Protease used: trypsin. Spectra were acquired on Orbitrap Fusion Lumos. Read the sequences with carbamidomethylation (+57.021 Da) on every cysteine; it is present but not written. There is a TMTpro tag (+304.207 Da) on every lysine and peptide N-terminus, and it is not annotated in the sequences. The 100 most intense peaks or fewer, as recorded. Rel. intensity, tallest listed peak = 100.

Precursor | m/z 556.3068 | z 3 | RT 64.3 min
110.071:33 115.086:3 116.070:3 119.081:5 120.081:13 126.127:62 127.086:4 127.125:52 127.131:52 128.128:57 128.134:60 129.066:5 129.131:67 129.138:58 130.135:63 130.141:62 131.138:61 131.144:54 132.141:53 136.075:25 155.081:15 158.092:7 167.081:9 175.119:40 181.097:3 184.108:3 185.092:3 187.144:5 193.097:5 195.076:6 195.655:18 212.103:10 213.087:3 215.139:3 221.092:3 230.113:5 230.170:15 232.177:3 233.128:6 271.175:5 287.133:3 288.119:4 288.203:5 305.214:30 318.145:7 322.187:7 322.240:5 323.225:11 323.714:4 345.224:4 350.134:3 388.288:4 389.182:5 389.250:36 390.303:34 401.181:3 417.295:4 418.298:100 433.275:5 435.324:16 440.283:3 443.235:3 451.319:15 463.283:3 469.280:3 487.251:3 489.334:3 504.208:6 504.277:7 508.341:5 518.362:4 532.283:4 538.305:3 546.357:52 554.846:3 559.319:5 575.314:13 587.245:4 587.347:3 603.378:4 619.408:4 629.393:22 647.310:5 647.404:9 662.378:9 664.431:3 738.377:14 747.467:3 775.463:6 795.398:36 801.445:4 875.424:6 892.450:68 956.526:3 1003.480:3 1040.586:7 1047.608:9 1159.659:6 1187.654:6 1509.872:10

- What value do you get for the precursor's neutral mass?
  The neutral mass is 1665.899 Da, from (m/z − 1.00728) × 3.

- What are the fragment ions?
  126.127 [reporter ion]; 127.086 [int. PG-CO]; 127.125 [reporter ion]; 127.131 [reporter ion]; 128.128 [reporter ion]; 128.134 [reporter ion]; 129.131 [reporter ion]; 129.138 [reporter ion]; 130.135 [reporter ion]; 130.141 [reporter ion]; 131.138 [reporter ion]; 131.144 [reporter ion]; 132.141 [reporter ion]; 136.075 [Y immonium]; 155.081 [int. PG]; 158.092 [y1-NH3]; 175.119 [y1]; 187.144 [int. TL-CO]; 193.097 [int. GY-CO]; 212.103 [int. QT-H2O]; 215.139 [int. TL]; 221.092 [int. GY]; 230.113 [int. QT]; 271.175 [y2-NH3]; 288.119 [int. AN(deam)T]; 288.203 [y2]; 305.214 [tag ion]; 318.145 [int. PGY]; 350.134 [int. YAN(deam)]; 389.182 [int. PGYA]; 389.250 [y3]; 390.303 [a1]; 418.298 [b1]; 487.251 [y4-NH3]; 504.208 [int. PGYAN(deam)]; 504.277 [y4]; 518.362 [a2]; 546.357 [b2]; 575.314 [y5]; 619.408 [a3]; 629.393 [b3-H2O]; 647.404 [b3]; 738.377 [y6]; 747.467 [a4]; 775.463 [b4]; 795.398 [y7]; 875.424 [y8-NH3]; 892.450 [y8]; 1003.480 [y9-NH3]

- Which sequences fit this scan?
  #1 IQTQPGYAN(deam)TLR, 99%

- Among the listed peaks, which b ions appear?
  b1, b2, b3 and b4.